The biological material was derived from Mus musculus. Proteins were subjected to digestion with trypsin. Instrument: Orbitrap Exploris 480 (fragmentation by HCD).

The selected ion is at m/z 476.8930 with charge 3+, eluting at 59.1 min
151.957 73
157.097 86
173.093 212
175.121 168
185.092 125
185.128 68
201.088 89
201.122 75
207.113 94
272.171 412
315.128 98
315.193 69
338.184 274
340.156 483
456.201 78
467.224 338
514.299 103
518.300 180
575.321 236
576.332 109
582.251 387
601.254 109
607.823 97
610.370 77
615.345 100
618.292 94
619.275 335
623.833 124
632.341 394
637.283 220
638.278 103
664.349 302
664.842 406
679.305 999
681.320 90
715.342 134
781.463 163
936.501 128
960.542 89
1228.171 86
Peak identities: 175.121 [y1 +R], 338.184 [y2 +Y], 467.224 [y3 +E], 582.251 [y4 +D], 679.305 [y5 +P], 340.156 [y5²⁺], 637.283 [b5], 619.275 [b5-H2O]
Peptide: KEDYTIPDEYR [almost certain]
Modifications: none; Molecular formula: C63H93N15O23; Theoretical neutral mass: 1427.6569 Da; Precursor mass error: +0.2 ppm; Intensity explained: 41%; Neutral mass: 1427.657 Da; Residues the ladder does not order: K1-T5